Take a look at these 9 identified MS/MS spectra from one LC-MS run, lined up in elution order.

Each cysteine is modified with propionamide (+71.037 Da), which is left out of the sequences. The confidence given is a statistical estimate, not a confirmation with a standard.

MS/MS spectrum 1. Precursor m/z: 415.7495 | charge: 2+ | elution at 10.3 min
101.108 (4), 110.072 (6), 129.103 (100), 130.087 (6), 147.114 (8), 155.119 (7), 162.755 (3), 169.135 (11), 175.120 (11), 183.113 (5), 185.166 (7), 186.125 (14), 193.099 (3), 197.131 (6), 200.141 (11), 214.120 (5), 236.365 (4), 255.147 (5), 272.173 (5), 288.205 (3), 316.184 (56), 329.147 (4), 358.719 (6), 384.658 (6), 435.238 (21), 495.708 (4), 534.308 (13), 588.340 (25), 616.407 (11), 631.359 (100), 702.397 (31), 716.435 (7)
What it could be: {"KAPVYPR": "very high"}
Monoisotopic mass: 829.4810 Da | Explained intensity: 55% | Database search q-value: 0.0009
Fragment matches:
101.108: a1
169.135: int PV-28
175.120: y1
183.113: b2-17
197.131: int PV
200.141: b2
255.147: y2-17
272.173: y2
316.184: y5^2
435.238: y3
534.308: y4
631.359: y5
702.397: y6

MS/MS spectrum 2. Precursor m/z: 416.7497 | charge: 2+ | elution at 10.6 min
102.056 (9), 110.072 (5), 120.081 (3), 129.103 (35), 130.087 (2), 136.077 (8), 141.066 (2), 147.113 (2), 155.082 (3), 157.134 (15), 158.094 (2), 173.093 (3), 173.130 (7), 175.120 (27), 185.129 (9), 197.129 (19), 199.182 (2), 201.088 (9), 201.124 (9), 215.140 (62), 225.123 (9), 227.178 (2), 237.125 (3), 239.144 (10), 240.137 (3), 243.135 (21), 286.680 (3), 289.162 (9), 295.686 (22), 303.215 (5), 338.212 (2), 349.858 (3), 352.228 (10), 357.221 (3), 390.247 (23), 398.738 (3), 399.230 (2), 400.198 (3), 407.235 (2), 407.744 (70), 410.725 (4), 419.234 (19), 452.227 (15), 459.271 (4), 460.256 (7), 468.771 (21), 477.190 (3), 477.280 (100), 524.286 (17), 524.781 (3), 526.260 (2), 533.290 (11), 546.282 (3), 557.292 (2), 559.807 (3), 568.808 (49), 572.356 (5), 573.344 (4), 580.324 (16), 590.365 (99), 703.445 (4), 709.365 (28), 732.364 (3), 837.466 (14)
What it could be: {"ELLSSKR": "very high"}
Monoisotopic mass: 831.4814 Da | Explained intensity: 59% | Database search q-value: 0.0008
Fragment matches:
102.056: a1
158.094: y1-17
173.130: int LS-28
175.120: y1
199.182: int LL-28
201.124: int LS
215.140: a2
225.123: b2-18
227.178: int LL
239.144: y4^2
243.135: b2
286.680: y5-18^2
295.686: y5^2
303.215: y2
338.212: b3-18
352.228: y6^2
390.247: y3
407.744: prec-18^2
459.271: y4-18
460.256: y4-17
477.280: y4
572.356: y5-18
573.344: y5-17
590.365: y5
703.445: y6

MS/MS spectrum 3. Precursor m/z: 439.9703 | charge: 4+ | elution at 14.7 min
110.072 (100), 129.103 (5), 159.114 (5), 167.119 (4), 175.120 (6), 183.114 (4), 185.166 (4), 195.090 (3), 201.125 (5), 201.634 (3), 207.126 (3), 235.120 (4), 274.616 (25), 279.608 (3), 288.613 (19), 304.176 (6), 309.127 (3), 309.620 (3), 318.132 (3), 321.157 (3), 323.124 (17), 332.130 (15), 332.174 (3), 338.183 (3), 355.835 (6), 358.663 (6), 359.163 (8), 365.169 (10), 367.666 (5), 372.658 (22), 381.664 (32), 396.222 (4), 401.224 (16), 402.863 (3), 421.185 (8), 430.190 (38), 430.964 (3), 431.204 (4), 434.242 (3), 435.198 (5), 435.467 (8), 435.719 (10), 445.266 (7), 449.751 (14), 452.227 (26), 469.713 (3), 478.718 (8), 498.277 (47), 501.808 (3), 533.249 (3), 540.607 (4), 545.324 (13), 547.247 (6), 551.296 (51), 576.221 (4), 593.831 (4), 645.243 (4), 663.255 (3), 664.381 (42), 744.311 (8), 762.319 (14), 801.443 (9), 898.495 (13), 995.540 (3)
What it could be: {"HGEDHSVPPHLVNYR": "very high"}
Monoisotopic mass: 1755.8441 Da | Explained intensity: 81% | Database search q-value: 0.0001
Fragment matches:
110.072: immonium H
175.120: y1
195.090: b2
207.126: int PH-28
235.120: int PH
279.608: b5-18^2
288.613: b5^2
321.157: y2-17
323.124: b6-18^2
332.130: b6^2
332.174: int PPH
338.183: y2
365.169: b10^3
372.658: b7-18^2
381.664: b7^2
401.224: y6^2
402.863: b11^3
421.185: b8-18^2
430.190: b8^2
435.198: y3-17
435.467: prec-18^4
435.719: prec-17^4
449.751: y7^2
452.227: y3
469.713: b9-18^2
478.718: b9^2
498.277: y8^2
540.607: y14^3
547.247: b10^2
551.296: y4
576.221: b5
645.243: b6-18
663.255: b6
664.381: y5
744.311: b7-18
762.319: b7
801.443: y6
898.495: y7
995.540: y8

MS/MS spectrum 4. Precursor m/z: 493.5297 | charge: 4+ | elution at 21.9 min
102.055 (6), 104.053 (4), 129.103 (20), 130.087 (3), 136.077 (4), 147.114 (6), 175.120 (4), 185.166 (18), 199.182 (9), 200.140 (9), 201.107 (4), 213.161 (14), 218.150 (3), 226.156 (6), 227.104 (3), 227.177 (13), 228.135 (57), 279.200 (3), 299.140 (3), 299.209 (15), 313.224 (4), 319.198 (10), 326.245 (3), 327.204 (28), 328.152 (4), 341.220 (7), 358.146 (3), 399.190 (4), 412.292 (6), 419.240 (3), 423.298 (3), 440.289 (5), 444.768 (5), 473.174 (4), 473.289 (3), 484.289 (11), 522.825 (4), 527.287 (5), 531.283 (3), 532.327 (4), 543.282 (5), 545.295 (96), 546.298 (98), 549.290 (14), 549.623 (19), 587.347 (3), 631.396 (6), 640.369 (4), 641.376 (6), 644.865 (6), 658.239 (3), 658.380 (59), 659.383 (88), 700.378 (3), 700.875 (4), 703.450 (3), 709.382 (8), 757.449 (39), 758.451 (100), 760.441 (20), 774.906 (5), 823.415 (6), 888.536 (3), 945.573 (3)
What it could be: {"ILVPMEDEVEIKDGKKK": "high"}
Monoisotopic mass: 1970.0758 Da | Explained intensity: 15% | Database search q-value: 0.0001
Fragment matches:
102.055: immonium E
104.053: immonium M
129.103: y1-18
130.087: y1-17
147.114: y1
199.182: a2
227.177: b2
326.245: b3
423.298: b4
473.289: y8^2
522.825: y9^2
549.290: y14^3
549.623: y14^3+i
587.347: y10^2
644.865: y11^2
700.378: y12-18^2
700.875: y12-17^2
703.450: y6
709.382: y12^2
774.906: y13^2
945.573: y8
Probable co-eluting peptide: GGIVLPETAK (2+), giving y2 218.150, b3 228.135, y3 319.198, b4 327.204, b5 440.289, y5 545.295, y6 658.380, y7 757.449

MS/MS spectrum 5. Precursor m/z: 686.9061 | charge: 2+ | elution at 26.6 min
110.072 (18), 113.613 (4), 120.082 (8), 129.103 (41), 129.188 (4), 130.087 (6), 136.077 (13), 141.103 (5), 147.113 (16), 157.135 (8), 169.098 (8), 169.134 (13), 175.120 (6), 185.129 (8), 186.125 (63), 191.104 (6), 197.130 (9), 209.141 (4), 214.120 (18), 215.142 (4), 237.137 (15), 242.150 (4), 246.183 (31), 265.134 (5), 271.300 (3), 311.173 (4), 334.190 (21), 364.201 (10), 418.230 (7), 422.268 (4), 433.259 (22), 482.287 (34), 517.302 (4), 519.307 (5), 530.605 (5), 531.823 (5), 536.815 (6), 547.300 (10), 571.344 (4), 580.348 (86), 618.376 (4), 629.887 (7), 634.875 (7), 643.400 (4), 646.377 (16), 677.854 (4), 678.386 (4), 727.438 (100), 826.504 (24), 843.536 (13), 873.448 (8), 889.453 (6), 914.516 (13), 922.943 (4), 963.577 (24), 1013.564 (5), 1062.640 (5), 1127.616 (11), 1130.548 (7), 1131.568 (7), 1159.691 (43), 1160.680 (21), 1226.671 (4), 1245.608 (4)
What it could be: {"NVPVHVPIVGDVK": "very high"}
Monoisotopic mass: 1371.7874 Da | Explained intensity: 77% | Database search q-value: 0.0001
Fragment matches:
110.072: immonium H
129.103: y1-18
130.087: y1-17
147.113: y1
169.134: int VP-28
186.125: a2
197.130: int VP
209.141: int VH-28
214.120: b2
237.137: int VH
246.183: y2
311.173: b3
334.190: int PVH
418.230: y4
433.259: int VPVH
482.287: y9^2
517.302: y5
519.307: a5
531.823: y10^2
547.300: b5
571.344: y11-18^2
580.348: y11^2
618.376: a6
629.887: y12^2
643.400: int PVHVPI
646.377: b6
678.386: prec-17^2
727.438: y7
826.504: y8
963.577: y9
1062.640: y10
1127.616: b11
1159.691: y11
1226.671: b12

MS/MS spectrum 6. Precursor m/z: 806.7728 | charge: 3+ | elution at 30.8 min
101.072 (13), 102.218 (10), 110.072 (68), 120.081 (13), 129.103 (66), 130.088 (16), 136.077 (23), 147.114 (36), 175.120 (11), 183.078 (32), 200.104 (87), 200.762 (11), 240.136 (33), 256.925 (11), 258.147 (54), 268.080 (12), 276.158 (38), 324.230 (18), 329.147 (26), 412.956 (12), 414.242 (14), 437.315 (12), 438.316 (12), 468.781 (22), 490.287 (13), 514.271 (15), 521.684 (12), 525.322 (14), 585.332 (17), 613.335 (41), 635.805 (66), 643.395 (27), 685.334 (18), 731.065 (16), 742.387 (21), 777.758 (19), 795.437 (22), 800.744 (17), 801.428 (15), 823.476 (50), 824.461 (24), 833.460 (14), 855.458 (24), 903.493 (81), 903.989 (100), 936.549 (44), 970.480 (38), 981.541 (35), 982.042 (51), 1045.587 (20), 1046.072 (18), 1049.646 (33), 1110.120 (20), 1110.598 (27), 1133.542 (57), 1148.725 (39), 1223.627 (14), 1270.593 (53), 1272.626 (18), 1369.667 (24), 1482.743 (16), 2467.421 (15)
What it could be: {"AQEKGVPLILVHYDTYTTIEK": "very high"}
Monoisotopic mass: 2417.2842 Da | Explained intensity: 79% | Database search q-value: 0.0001
Fragment matches:
101.072: immonium Q
110.072: immonium H
129.103: y1-18
130.088: y1-17
136.077: immonium Y
147.114: y1
183.078: b2-17
200.104: b2
258.147: y2-18
276.158: y2
324.230: int PLI
329.147: b3
437.315: int PLIL
468.781: b9^2
490.287: y4
514.271: b5
525.322: b10^2
613.335: b6
635.805: y10^2
643.395: b12^2
685.334: y11^2
823.476: b8
824.461: b15-17^2
855.458: y7
903.493: y15^2
903.989: y15^2+i
936.549: b9
970.480: y8
981.541: y17^2
982.042: y17^2+i
1045.587: y18^2
1049.646: b10
1110.120: y19^2
1133.542: y9
1148.725: b11
1270.593: y10
1369.667: y11
1482.743: y12

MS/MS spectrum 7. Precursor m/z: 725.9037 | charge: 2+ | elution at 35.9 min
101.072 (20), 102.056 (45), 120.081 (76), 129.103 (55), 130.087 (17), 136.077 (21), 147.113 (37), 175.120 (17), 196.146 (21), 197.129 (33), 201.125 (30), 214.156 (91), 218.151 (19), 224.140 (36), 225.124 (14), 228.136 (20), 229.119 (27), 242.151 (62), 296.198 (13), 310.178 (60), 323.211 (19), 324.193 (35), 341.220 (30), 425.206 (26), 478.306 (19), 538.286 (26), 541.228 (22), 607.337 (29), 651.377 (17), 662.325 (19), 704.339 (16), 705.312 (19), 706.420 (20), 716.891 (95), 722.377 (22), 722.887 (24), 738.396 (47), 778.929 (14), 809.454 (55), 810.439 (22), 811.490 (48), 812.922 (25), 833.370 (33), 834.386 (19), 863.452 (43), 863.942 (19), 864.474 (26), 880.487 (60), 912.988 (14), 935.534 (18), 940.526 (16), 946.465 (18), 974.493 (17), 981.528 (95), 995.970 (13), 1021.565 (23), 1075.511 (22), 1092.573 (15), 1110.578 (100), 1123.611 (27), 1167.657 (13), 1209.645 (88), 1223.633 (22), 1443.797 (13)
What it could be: {"QLVETAASLLDYK": "high"}
Monoisotopic mass: 1449.7715 Da | Explained intensity: 62% | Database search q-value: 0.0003
Fragment matches:
101.072: a1
102.056: immonium E
129.103: y1-18
130.087: y1-17
136.077: immonium Y
147.113: y1
201.125: int SL
214.156: a2
224.140: b2-18
225.124: b2-17
229.119: int VE
242.151: b2
310.178: y2
323.211: b3-18
324.193: b3-17
341.220: b3
425.206: y3
538.286: y4
651.377: y5
716.891: prec-18^2
738.396: y6
809.454: y7
863.452: y8-17
880.487: y8
981.528: y9
1092.573: y10-18
1110.578: y10
1123.611: b11-18
1209.645: y11

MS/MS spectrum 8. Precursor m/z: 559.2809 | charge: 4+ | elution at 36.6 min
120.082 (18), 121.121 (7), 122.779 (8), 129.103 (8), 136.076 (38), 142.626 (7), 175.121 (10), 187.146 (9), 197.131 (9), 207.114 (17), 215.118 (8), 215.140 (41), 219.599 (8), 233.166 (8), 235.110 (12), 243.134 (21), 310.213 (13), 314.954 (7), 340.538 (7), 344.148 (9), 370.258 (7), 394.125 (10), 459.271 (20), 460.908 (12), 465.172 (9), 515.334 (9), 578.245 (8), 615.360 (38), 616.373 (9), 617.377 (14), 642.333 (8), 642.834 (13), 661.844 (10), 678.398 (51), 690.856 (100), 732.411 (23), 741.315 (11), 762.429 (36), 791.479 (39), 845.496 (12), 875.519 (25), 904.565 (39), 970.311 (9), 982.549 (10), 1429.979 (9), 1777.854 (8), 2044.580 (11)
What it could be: {"YAYDDLLPWDHIDAGVSRK": "high"}
Monoisotopic mass: 2233.0804 Da | Explained intensity: 35% | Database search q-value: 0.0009
Fragment matches:
129.103: y1-18
136.076: immonium Y
207.114: a2
235.110: b2
344.148: int DDL
394.125: int YDD
460.908: y12^3
617.377: y6
642.333: y11^2
690.856: y12^2
732.411: y7
741.315: b6
845.496: y8
982.549: y9
Probable co-eluting peptide: LTIIYNIIR (2+), giving y1 175.121, b2 215.140, y4 515.334, y5 678.398, y6 791.479, y7 904.565

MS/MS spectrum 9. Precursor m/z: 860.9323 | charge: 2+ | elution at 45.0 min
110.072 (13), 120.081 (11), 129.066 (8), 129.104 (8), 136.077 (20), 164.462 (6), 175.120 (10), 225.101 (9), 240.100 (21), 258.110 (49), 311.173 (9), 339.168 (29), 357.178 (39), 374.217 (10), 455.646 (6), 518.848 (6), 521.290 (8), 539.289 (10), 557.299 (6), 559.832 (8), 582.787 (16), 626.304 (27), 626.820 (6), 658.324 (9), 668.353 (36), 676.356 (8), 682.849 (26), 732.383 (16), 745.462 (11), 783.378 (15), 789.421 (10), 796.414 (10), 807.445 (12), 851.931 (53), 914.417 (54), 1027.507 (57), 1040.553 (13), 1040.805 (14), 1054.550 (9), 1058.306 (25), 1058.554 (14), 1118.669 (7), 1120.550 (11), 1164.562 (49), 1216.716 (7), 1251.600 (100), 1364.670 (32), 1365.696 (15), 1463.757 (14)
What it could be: {"EQVISHLMDFFAQR": "very high"}
Monoisotopic mass: 1719.8403 Da | Explained intensity: 78% | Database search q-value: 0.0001
Fragment matches:
110.072: immonium H
120.081: immonium F
175.120: y1
225.101: int SH
240.100: b2-18
258.110: b2
339.168: b3-18
357.178: b3
374.217: y3
521.290: y4
539.289: b5-18
557.299: b5
582.787: y9^2
626.304: y10^2
668.353: y5
676.356: b6-18
682.849: y11^2
732.383: y12^2
783.378: y6
789.421: b7-18
796.414: y13^2
807.445: b7
851.931: prec-18^2
914.417: y7
1027.507: y8
1164.562: y9
1251.600: y10
1364.670: y11
1463.757: y12

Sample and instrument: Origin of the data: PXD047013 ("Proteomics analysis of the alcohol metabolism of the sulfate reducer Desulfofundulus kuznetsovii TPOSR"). The sample analysed here came from Desulfofundulus sp. TPOSR. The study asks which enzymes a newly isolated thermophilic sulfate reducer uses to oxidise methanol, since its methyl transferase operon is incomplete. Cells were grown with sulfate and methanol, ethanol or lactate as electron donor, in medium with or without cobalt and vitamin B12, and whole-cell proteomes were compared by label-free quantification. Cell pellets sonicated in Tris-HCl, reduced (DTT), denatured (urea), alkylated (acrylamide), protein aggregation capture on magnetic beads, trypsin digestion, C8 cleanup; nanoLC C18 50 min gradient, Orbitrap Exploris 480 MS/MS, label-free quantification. Sample details: strain: TPOSR (DSM 110707); genome: GCF_011393055.1; material: cells; treatment: lactate (20 mM) as electron donor; time: mid-exponential phase. The digestion used trypsin. Which instrument and fragmentation? Orbitrap Exploris 480 and HCD.